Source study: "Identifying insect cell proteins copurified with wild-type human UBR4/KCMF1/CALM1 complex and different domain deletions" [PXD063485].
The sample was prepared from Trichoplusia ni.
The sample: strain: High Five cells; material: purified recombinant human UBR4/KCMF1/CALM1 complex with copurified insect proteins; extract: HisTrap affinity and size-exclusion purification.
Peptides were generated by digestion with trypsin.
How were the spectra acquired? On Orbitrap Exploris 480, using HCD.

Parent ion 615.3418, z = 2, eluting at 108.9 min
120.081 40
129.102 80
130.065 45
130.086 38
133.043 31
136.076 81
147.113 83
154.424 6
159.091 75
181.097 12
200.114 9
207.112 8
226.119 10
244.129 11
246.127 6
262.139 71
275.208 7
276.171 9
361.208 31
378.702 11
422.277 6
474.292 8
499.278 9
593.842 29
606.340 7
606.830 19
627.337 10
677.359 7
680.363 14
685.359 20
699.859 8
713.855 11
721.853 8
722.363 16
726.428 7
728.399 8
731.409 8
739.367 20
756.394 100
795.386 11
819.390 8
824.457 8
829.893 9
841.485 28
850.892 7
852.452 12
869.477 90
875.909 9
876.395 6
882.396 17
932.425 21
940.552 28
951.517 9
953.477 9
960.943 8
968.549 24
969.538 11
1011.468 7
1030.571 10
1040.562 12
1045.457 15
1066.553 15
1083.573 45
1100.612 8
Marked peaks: b5 = 756.394, b6 = 869.477, y1 = 147.113, y1-H2O = 129.102, Imm-W = 159.091, y2 = 262.139, b8 = 1083.573, y1-NH3 = 130.086, y3 = 361.208, a6 = 841.485, a7 = 940.552, b7 = 968.549, b4 = 685.359, b5-NH3 = 739.367, precursor-NH3 2+ = 606.830, b8-NH3 = 1066.553, b6-NH3 = 852.452, y2-H2O = 244.129, b5 2+ = 378.702, y8 = 1030.571, b1 = 200.114, b3 = 499.278, b7-NH3 = 951.517, y6 = 731.409, a5 = 728.399, y4 = 474.292, precursor-H2O 2+ = 606.340
Possible identities: {"[Carbamyl]-RWLWAIVDK": "probable"}
Modified residues: carbamylation on the N-terminus
Calculated mass: 1228.6717 Da
Precursor mass error: -2.1 ppm
Share of listed intensity explained: 62%
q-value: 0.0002
Measured neutral mass: 1228.669 Da